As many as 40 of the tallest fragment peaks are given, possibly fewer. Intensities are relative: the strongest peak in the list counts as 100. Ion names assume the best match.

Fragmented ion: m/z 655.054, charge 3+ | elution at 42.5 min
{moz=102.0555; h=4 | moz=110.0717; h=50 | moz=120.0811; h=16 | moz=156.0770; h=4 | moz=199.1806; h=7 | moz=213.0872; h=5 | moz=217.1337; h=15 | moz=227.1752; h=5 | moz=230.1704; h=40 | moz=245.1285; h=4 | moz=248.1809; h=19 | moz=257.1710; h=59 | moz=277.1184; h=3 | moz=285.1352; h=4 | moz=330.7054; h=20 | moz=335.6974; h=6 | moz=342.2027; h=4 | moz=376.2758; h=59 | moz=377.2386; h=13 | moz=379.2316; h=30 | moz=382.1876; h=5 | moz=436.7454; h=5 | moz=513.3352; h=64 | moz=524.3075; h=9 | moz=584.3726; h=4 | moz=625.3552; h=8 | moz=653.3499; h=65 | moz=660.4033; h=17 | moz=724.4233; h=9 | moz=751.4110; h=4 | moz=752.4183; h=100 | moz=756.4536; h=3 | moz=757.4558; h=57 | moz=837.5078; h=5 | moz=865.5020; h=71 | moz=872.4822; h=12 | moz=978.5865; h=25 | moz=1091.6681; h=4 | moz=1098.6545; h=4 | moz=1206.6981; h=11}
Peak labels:
mz,ion
376.2758,y1 +K[TMT6plex]
513.3352,y2 +H
257.1710,y2²⁺
660.4033,y3 +F
330.7054,y3²⁺
757.4558,y4 +P
379.2316,y4²⁺
872.4822,y5 +D
436.7454,y5²⁺
1098.6545,y7 +LI
377.2386,b1 +[TMT6plex]-F
524.3075,b2 +F
653.3499,b3 +E
752.4183,b4 +V
865.5020,b5 +I
978.5865,b6 +L
1091.6681,b7 +I
1206.6981,b8 +D
625.3552,a3
724.4233,a4
837.5078,a5
199.1806,internal IL-CO
213.0872,internal DP
217.1337,internal PF-CO
227.1752,internal IL
245.1285,internal PF
277.1184,internal FE
285.1352,internal FH
342.2027,internal EVI
382.1876,internal PFH
102.0555,imm(E)
110.0717,imm(H)
120.0811,imm(F)
230.1704,whole tag
Sequences that fit:
  [TMT6plex]-FFEVILIDPFHK[TMT6plex] (99%)
Mods: a TMT 6/10/11-plex tag on the N-terminus and a TMT 6/10/11-plex tag on K12 | Formula: C92[13C]8H149N17[15N]2O21 | Share of listed intensity explained: 95% | Backbone bonds with an ion: 11 of 11 | Species: Homo sapiens | Observed mass: 1962.140 Da | Stretches of unproven order: none

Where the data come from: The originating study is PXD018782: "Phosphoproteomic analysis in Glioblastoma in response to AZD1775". Sample species: Homo sapiens. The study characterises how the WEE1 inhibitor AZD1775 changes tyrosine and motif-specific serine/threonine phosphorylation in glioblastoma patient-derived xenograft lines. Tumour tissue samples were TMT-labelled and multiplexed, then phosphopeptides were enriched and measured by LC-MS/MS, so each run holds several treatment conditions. Digested with trypsin. Note that fragmentation was by HCD.